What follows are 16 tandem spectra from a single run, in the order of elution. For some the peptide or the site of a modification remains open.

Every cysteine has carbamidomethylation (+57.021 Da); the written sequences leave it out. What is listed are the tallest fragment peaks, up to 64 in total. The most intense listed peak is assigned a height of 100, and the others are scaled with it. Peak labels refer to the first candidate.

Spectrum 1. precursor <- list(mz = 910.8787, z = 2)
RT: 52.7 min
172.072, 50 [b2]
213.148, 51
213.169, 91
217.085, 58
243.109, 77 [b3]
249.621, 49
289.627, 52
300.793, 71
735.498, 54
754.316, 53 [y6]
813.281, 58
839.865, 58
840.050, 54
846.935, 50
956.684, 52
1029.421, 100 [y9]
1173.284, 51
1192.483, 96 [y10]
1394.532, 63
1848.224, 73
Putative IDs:
1. GNAGQSNYGFAN[Deamidated]STM[Oxidation]ER - leaning

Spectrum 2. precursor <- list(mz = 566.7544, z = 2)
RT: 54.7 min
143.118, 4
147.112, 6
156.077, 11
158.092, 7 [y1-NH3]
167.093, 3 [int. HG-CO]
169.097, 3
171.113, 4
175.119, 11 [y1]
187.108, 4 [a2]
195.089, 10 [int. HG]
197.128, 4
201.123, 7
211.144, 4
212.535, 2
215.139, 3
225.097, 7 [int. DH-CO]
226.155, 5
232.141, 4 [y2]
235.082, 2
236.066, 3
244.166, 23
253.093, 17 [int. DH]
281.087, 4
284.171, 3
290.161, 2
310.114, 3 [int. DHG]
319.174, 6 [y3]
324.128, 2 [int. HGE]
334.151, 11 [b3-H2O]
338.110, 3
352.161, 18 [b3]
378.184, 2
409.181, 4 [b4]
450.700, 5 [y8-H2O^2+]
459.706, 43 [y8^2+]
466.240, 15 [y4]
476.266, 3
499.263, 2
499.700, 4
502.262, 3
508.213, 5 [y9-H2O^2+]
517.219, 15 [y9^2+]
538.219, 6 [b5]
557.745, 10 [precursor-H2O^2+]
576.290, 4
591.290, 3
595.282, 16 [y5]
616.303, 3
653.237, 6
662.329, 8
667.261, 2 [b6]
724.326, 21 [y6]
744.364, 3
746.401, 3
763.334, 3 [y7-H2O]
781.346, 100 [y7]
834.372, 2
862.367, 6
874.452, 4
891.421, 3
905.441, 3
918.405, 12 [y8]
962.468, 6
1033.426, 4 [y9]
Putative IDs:
1. VDHGEEFSGR - confident
Theoretical neutral mass: 1131.4945 Da
Matched intensity: 69%
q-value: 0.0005

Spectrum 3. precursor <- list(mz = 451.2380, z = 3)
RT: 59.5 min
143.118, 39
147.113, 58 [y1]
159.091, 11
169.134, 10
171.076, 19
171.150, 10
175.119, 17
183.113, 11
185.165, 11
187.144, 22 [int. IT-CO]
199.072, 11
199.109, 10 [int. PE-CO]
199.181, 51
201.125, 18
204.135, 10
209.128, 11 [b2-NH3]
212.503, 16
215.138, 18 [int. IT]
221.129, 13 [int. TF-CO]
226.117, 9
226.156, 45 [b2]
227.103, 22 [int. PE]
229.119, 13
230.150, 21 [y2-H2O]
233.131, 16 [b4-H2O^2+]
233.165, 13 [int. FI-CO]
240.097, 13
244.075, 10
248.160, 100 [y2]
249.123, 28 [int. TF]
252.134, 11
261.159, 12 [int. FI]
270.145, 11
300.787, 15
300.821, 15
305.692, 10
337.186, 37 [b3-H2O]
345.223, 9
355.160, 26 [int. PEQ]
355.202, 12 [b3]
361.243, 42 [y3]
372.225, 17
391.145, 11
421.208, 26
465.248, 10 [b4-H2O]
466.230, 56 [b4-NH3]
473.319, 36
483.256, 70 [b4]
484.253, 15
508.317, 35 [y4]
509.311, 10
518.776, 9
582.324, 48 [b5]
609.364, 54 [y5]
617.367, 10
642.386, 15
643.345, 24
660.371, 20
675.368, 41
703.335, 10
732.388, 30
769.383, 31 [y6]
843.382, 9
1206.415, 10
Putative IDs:
1. KPEQVCTFITK isolated at M+1 - fairly confident
Theoretical neutral mass: 1349.7013 Da
Matched intensity: 56%
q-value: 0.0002

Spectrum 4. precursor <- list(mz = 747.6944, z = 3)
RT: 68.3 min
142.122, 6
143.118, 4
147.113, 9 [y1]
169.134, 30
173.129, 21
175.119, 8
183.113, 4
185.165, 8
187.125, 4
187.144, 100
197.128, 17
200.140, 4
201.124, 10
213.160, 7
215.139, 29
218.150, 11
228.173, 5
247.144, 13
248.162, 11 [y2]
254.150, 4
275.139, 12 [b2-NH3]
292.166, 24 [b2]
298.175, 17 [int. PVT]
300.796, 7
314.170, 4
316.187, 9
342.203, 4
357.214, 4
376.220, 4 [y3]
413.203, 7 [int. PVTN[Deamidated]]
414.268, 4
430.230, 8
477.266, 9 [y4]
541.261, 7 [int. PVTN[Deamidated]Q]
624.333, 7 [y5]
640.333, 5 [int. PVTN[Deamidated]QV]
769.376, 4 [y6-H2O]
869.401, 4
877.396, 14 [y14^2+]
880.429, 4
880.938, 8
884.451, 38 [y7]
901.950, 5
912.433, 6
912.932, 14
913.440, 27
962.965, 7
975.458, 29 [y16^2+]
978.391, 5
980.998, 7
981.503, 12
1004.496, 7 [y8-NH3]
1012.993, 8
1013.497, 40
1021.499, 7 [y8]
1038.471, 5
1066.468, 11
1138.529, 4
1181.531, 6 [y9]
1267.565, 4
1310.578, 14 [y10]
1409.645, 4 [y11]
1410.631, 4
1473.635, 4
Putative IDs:
1. YKPVTN[Deamidated]QVECHPYFTQTK - leaning
2. YKPVTNQ[Deamidated]VECHPYFTQTK - doubtful

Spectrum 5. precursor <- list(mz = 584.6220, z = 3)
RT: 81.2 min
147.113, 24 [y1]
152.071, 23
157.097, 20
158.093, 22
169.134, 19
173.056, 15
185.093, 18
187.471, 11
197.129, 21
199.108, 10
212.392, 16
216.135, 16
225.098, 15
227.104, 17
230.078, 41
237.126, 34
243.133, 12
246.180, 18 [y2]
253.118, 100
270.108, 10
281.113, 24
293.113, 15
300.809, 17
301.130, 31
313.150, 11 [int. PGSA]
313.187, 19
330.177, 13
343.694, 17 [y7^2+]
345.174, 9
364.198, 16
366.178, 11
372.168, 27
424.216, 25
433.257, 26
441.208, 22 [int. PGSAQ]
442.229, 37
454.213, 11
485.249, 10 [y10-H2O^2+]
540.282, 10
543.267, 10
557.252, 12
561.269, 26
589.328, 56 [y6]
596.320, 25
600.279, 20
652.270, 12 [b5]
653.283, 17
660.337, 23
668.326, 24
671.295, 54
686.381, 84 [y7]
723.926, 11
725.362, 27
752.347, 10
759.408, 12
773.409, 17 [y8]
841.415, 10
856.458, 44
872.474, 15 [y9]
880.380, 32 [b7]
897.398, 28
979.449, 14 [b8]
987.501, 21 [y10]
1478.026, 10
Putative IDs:
1. TYFSH[Oxidation]IDVSPGSAQVK - doubtful

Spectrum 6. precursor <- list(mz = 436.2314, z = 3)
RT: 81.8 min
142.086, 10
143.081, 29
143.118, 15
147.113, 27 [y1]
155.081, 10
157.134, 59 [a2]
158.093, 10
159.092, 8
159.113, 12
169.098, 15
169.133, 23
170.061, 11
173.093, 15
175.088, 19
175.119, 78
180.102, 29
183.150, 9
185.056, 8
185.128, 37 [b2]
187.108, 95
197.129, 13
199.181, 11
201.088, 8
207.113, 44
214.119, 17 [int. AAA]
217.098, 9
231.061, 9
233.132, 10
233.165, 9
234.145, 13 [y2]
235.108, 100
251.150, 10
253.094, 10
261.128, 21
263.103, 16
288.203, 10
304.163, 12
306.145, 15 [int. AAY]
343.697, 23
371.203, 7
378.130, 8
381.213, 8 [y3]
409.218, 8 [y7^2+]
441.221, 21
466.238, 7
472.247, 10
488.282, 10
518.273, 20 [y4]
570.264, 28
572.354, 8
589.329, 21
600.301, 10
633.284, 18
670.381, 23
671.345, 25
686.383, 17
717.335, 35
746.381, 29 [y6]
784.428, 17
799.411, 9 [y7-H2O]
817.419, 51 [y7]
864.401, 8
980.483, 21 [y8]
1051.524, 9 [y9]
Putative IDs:
1. LAAAYALDHFSK - confident
Theoretical neutral mass: 1305.6717 Da
Matched intensity: 25%
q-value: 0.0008

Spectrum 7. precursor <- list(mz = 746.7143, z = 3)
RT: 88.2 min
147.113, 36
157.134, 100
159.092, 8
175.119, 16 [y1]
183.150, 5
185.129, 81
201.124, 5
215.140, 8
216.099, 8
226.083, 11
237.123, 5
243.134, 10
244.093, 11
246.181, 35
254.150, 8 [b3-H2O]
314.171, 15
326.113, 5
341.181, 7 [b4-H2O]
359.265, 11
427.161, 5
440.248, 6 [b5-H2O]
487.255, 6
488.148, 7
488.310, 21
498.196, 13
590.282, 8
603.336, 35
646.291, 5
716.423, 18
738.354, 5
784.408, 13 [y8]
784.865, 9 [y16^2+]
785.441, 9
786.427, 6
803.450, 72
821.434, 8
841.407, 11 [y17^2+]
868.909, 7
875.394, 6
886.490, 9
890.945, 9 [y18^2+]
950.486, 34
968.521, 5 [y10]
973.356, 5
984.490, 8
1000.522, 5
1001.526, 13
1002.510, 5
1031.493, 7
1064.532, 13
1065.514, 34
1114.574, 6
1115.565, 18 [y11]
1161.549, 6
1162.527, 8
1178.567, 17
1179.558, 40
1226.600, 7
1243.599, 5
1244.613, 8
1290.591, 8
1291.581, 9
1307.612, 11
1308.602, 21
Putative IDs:
1. GTISVVLGGDHSM[Oxidation]AIGSISGHAR - fairly confident
Theoretical neutral mass: 2237.1223 Da
Matched intensity: 11%
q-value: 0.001

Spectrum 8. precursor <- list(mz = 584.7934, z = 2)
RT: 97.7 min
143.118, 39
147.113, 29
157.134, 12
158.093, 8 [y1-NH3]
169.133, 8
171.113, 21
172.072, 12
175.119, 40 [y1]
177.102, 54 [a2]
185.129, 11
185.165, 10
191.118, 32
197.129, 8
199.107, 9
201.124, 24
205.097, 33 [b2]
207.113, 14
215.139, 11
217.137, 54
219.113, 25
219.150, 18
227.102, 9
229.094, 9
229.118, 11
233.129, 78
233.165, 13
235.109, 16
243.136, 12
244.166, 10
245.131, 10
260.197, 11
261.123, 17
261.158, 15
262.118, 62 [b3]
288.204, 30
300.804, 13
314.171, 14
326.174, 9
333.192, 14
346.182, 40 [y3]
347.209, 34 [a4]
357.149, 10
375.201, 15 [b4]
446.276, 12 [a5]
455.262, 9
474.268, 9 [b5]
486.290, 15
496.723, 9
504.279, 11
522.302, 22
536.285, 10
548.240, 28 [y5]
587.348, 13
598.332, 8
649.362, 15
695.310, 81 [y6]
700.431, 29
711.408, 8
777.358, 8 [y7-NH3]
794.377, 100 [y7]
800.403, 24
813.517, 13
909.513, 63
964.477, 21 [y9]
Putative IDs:
1. GFGIVFSN[Deamidated]GNR - confident
Theoretical neutral mass: 1167.5673 Da
Matched intensity: 38%
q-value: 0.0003

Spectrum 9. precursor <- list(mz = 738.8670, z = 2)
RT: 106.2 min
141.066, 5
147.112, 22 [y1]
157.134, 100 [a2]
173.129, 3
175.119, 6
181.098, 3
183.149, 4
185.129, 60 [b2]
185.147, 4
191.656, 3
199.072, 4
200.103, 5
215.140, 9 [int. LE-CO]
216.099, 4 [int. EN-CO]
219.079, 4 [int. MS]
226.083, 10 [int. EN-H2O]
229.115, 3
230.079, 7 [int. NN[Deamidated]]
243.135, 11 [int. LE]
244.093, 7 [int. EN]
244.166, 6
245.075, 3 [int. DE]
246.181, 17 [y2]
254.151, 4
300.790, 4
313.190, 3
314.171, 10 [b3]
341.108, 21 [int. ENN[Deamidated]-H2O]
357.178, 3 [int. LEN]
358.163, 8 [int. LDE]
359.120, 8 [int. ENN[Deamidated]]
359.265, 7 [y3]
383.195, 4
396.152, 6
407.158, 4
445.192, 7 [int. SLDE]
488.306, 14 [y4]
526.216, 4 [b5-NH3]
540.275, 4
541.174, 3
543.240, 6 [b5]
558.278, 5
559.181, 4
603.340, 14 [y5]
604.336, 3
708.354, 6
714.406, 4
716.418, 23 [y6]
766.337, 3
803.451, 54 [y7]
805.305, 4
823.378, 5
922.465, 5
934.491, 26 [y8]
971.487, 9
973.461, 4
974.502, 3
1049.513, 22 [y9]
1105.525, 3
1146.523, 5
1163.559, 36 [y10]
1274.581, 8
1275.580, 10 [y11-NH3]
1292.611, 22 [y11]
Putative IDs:
1. ALENN[Deamidated]MSLDEIVK - confident
Theoretical neutral mass: 1475.7178 Da
Matched intensity: 78%
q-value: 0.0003

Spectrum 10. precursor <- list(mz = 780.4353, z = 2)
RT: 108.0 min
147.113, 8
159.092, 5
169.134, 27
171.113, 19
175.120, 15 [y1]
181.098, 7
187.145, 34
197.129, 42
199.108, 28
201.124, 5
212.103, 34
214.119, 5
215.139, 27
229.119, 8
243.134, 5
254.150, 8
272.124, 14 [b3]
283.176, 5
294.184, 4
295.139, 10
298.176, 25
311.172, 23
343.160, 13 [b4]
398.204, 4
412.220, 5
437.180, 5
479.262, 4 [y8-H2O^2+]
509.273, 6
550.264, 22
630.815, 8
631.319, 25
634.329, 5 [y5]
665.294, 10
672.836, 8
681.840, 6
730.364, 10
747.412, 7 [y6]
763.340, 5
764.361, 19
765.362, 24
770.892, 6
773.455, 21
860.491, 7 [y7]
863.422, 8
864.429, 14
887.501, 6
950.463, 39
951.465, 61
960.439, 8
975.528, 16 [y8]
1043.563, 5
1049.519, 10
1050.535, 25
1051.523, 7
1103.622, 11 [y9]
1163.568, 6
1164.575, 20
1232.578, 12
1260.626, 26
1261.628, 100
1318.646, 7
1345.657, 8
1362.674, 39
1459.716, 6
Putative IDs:
1. GDVALKDIINPTFR isolated at M+1 - fairly confident
Theoretical neutral mass: 1557.8515 Da
Matched intensity: 9%
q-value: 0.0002

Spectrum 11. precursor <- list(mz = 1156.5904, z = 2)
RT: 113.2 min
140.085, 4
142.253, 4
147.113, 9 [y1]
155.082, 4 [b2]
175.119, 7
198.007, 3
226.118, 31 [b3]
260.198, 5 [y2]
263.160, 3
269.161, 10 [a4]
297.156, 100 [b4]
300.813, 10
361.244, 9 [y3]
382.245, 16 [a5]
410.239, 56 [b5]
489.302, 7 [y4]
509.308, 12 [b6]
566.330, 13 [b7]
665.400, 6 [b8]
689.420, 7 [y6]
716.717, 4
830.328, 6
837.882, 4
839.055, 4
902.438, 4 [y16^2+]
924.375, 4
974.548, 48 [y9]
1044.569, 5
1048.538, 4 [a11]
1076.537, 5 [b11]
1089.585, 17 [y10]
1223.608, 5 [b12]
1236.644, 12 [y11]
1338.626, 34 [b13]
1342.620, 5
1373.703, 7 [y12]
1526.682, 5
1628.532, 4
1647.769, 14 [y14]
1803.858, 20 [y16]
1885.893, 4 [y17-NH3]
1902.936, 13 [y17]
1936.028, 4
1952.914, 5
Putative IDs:
1. [Delta:H(2)C(2)]-AGAAIVGVNCHFDPSTSLQTIK - fairly confident
Theoretical neutral mass: 2311.1631 Da
Matched intensity: 85%
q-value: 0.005

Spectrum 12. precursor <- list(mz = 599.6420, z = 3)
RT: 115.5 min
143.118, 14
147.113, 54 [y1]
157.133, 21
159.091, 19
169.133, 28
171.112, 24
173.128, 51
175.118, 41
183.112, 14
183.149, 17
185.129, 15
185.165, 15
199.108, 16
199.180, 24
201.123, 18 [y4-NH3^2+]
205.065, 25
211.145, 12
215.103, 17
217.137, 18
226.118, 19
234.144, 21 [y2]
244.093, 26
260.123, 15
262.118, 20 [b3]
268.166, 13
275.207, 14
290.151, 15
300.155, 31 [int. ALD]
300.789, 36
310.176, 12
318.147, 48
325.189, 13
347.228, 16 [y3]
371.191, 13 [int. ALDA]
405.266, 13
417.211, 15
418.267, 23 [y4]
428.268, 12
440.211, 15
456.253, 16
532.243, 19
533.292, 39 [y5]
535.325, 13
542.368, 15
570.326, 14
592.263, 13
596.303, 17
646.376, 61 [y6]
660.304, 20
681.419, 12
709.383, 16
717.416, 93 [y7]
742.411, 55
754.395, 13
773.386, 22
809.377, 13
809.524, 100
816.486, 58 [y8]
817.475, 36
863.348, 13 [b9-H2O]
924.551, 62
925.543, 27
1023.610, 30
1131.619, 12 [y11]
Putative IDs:
1. GGFSSTQDTVVALDALSK isolated at M+1 - confident
Theoretical neutral mass: 1794.9000 Da
Matched intensity: 29%
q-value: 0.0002

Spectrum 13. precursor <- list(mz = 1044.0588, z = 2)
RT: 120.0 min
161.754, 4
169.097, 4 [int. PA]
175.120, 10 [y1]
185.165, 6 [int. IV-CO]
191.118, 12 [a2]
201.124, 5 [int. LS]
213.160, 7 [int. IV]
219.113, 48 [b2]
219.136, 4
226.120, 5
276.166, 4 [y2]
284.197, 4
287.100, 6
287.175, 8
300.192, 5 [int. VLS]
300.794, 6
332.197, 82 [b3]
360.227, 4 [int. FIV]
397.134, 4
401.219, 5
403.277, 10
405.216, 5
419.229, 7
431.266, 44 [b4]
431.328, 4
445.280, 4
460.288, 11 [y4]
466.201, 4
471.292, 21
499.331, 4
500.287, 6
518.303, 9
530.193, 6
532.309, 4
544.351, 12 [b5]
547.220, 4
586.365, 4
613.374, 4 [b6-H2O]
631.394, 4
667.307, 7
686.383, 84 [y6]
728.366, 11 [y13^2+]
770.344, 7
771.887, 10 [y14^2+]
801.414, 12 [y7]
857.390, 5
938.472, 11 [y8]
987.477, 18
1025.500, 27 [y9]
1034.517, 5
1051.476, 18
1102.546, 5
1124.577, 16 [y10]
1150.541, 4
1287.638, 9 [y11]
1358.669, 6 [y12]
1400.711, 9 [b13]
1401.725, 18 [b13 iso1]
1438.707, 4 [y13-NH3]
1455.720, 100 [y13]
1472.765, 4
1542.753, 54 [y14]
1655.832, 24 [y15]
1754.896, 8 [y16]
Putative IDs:
1. AFIVLSPAYVSHDPEALTR isolated at M+1 - confident
Theoretical neutral mass: 2085.0895 Da
Matched intensity: 76%
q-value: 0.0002

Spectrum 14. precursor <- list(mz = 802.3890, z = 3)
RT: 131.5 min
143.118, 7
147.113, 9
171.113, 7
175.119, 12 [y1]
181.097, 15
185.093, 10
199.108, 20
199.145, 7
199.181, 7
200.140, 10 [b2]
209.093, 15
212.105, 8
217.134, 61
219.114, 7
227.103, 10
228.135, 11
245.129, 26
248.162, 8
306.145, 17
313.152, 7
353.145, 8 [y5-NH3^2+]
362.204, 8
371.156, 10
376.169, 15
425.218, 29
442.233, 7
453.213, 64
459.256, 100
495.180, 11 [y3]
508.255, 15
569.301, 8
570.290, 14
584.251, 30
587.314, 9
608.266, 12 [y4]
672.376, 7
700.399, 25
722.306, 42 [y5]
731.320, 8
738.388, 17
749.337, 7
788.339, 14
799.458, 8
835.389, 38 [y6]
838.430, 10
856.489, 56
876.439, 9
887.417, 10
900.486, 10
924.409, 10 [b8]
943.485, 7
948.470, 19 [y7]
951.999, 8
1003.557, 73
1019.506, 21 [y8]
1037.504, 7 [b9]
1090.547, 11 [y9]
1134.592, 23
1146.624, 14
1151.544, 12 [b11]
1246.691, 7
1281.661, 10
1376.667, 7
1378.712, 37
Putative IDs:
1. AKYESDMVIGGYAALINLCCR isolated at M+1 - confident
Theoretical neutral mass: 2403.1385 Da
Matched intensity: 19%
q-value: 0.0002

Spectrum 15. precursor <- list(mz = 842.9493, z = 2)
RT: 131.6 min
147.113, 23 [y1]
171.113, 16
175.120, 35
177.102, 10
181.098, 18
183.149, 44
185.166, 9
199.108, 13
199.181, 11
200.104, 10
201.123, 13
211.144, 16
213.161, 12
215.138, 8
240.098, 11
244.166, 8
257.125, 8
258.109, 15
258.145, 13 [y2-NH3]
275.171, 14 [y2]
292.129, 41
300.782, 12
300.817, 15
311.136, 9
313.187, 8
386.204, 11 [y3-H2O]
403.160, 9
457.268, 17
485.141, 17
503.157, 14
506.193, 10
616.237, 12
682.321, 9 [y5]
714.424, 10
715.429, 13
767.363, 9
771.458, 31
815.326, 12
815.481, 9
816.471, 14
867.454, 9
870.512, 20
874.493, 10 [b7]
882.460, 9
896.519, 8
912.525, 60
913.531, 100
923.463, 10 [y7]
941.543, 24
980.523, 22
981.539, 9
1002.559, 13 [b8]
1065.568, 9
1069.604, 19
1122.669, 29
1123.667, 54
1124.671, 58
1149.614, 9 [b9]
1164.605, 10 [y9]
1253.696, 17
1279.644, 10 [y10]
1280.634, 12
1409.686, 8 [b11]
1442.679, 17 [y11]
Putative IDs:
1. KLYDQLLQFMEQK isolated at M+1 - fairly confident
Theoretical neutral mass: 1682.8702 Da
Matched intensity: 14%
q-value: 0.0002

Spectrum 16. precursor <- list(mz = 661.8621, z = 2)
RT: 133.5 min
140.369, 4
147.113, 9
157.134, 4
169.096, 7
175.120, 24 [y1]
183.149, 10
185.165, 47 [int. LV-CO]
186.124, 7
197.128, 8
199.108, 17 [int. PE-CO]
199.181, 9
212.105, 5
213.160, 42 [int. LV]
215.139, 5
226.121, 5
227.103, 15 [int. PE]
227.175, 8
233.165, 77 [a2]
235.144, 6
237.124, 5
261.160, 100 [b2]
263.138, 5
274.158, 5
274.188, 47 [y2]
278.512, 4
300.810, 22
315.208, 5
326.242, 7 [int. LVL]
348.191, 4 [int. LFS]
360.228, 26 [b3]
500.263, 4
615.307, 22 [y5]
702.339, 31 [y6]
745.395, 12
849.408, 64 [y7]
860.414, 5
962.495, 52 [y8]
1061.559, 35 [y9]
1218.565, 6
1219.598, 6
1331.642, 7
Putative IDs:
1. FLVLFSPEDVR isolated at M+1 - confident
Theoretical neutral mass: 1320.7078 Da
Matched intensity: 78%
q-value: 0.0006

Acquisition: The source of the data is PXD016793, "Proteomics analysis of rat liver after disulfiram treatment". Species of origin: Rattus norvegicus. Recorded for this sample: strain: Sprague-Dawley; material: liver; treatment: disulfiram; dose: 100 mg/kg body weight; medium: standard diet; time: 12 weeks. Protease used: trypsin. Instrument = Q Exactive; fragmentation = HCD.